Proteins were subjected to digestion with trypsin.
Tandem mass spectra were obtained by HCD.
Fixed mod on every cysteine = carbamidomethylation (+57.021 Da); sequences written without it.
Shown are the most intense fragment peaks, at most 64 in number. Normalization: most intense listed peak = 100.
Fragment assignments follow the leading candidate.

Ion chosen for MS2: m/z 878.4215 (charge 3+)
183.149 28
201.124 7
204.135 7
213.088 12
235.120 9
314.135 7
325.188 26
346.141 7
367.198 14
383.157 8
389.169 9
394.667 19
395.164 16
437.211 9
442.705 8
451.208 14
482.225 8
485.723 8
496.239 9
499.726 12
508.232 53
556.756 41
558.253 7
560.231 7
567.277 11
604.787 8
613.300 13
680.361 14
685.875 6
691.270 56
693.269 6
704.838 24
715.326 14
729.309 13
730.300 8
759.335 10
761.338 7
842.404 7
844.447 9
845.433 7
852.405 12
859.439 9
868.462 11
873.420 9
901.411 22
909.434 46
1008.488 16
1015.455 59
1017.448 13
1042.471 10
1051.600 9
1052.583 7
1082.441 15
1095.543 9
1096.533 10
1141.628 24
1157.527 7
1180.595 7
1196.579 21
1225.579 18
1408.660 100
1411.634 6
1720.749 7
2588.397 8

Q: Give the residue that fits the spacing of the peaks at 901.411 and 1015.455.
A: Between the peaks lies a gap of 114.044, matching asparagine (N), for which the residue mass is 114.043.

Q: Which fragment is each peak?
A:
1408.660  y14
1015.455  b10
691.270  b7
508.232  b10++
909.434  y9
556.756  b11++
325.188  int. PIN
704.838  y14++
901.411  b9
1196.579  y12
394.667  b8++
1225.579  b12
367.198  y3
680.361  y6
451.208  b9++
613.300  b12++
213.088  int. PD
852.405  y8
567.277  y5
389.169  b4
1095.543  y11
873.420  a9
496.239  y4
604.787  b12-NH3++
560.231  b6
314.135  int. PDT
346.141  b7++
204.135  y2

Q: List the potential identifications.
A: GGHHGNMPINPLPDTSVGGDIAEYGK
Chance of being right: 0.99
Other candidates: none

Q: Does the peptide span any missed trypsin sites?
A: The peptide contains none.